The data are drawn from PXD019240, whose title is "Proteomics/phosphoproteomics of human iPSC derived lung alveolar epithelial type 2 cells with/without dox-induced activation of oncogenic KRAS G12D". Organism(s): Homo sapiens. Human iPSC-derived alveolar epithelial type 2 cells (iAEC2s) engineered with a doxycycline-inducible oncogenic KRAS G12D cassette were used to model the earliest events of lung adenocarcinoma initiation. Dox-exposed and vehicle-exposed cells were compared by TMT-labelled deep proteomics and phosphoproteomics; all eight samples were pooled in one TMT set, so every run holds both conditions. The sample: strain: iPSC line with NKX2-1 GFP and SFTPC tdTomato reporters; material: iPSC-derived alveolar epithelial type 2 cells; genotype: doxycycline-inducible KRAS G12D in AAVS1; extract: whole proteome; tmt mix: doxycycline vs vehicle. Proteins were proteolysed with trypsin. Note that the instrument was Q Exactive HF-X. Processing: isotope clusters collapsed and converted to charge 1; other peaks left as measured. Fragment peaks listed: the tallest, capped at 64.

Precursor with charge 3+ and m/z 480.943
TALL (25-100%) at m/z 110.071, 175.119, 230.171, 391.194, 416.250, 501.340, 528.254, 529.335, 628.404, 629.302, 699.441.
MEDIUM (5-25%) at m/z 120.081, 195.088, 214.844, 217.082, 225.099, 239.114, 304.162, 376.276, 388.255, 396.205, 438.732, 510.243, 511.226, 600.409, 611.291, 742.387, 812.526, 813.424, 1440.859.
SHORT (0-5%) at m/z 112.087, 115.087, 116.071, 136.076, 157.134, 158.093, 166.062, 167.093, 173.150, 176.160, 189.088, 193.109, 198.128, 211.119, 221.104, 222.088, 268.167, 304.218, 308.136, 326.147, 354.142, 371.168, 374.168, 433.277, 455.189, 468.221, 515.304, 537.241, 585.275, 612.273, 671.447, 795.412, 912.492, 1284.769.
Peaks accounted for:
175.119  y1
304.162  y2
391.194  y3
528.254  y4
629.302  y5
742.387  y6
813.424  y7
912.492  y8
416.250  b1
529.335  b2
628.404  b3
699.441  b4
812.526  b5
158.093  y1-NH3
374.168  y3-NH3
510.243  y4-H2O
511.226  y4-NH3
611.291  y5-H2O
612.273  y5-NH3
795.412  y7-H2O
388.255  a1
501.340  a2
600.409  a3
671.447  a4
189.088  SE-CO internal
211.119  TH-CO internal
217.082  SE internal
221.104  TH-H2O internal
225.099  HS internal
239.114  TH internal
308.136  THS-H2O internal
326.147  THS internal
354.142  HSE internal
455.189  THSE internal
110.071  imm H
112.087  imm R-NH3
230.171  cleaved tag
Peptide: (tmt)-WIVALTHSER
ID confidence: confident
PTMs: a TMT 6/10/11-plex tag on the N-terminus
Chemical formula: C63[13C]4H106N17[15N]O17
Bond coverage: 9 of 9
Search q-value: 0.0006
Protein: Rho guanine nucleotide exchange factor 16 (ARHGEF16, Q5VV41)
Protein positions: 611-620
Species: Homo sapiens
Measured neutral mass: 1439.807 Da